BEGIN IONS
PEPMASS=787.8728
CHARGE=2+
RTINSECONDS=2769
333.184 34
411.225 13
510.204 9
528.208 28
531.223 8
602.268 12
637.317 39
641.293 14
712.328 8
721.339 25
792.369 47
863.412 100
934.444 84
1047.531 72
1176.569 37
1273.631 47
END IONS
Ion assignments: y5 (721.339), y6 +A (792.369), y7 +A (863.412), y8 +A (934.444), y9 +L (1047.531), y10 +E (1176.569), y11 +P (1273.631), y11²⁺ (637.317), b4 (528.208), b5 +L (641.293), b6 +A (712.328), b4-H2O (510.204), internal-PELA (411.225)
Ranking:
- [+27.9949]-WSPELAAAC[+57.0215]EVWK - uncertain
- WS[+27.9949]PELAAAC[+57.0215]EVWK - outside chance
Protein: Ribulose bisphosphate carboxylase large chain (rbcL, O03042)

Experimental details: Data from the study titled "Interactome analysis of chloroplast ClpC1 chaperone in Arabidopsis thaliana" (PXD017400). Sample organism: Arabidopsis thaliana. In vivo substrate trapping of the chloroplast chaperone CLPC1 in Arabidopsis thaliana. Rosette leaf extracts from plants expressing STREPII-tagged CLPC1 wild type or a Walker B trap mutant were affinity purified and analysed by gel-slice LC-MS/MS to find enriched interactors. The sample: material: rosette leaf, StrepTactin affinity eluate. Protease used: trypsin. Spectra were acquired on Q Exactive.